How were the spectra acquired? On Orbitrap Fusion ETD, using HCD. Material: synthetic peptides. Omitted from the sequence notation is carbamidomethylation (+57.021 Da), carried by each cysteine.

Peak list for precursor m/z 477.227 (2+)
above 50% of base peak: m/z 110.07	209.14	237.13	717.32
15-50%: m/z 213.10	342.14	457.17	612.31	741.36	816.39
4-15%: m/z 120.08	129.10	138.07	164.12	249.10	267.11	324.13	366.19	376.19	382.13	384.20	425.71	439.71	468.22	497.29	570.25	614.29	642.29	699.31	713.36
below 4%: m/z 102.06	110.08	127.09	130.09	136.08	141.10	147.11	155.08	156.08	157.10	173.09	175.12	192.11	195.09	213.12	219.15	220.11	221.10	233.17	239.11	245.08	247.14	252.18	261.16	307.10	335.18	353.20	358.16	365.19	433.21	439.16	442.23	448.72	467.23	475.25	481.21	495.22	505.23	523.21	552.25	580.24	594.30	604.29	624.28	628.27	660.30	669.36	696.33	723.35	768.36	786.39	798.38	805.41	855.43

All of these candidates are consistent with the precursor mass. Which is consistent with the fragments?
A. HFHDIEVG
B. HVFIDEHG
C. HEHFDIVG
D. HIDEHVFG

B, which is HVFIDEHG.

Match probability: 99%
Assignments:
ion	m/z
immonium H	110.07
a2	209.14
b2	237.13
y6	717.32
y2	213.10
b6	741.36
y7	816.39
y3	342.14
y4	457.17
b5	612.31
y3-H2O	324.13
b3-H2O	366.19
internal EH	267.11
y5	570.25
b7 2+	439.71
b3	384.20
internal EH-H2O	249.10
a6	713.36
precursor-H2O 2+	468.22
immonium F	120.08
internal DEH	382.13
y6-H2O	699.31
b4	497.29
internal FID	376.19
y2-H2O	195.09
b5-H2O	594.30
internal VF	247.14
internal FIDE	505.23
y7-H2O	798.38
internal FI-CO	233.17
immonium E	102.06
b6-H2O	723.35
internal IDEH	495.22
y4-H2O	439.16
internal FI	261.16
internal DE	245.08
internal IDE	358.16
internal EH-CO	239.11
internal VFID	475.25
internal VF-CO	219.15
y5-H2O	552.25